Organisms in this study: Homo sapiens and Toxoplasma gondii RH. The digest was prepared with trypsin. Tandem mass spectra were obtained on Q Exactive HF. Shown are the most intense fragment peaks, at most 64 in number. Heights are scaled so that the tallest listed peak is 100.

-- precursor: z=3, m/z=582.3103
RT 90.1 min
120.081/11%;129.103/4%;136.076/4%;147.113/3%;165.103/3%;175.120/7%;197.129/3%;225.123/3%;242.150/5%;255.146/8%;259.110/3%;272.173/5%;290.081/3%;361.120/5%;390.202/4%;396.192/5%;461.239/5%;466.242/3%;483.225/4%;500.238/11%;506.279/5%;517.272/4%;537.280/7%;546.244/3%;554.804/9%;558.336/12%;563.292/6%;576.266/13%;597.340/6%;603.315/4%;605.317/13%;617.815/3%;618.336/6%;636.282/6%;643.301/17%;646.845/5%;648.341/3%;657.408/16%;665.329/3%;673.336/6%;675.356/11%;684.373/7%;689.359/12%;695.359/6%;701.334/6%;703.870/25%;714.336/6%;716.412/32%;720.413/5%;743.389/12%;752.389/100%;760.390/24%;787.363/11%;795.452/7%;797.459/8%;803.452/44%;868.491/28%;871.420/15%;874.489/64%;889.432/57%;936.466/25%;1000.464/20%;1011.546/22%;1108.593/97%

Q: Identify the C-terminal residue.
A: Arginine, i.e. R.

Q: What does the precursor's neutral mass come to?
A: By the relation M = (m/z − 1.00728) × 3, M is 1743.909 Da.

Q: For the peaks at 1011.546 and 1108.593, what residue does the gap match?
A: The peaks are 97.047 apart, matching proline (P) with residue mass 97.053.

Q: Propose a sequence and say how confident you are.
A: LQPGGPSPHASPFSLPR
ID confidence: confident

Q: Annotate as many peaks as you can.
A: 120.081 F immonium; 175.120 y1; 225.123 b2-17; 242.150 b2; 255.146 y2-17; 272.173 y2; 396.192 int. PGGPS; 506.279 y9(2+); 554.804 y10(2+); 646.845 y12(2+); 675.356 y13(2+); 695.359 y14-17(2+); 703.870 y14(2+); 716.412 y6; 743.389 y15-18(2+); 752.389 y15(2+); 803.452 y7; 874.489 y8; 1011.546 y9; 1108.593 y10
Likely co-fragmented peptide: VPVALSPLPDR, 2+, precursor 582.34. Ions: 197.129 b2; 597.340 y5; 684.373 y6; 797.459 y7; 868.491 y8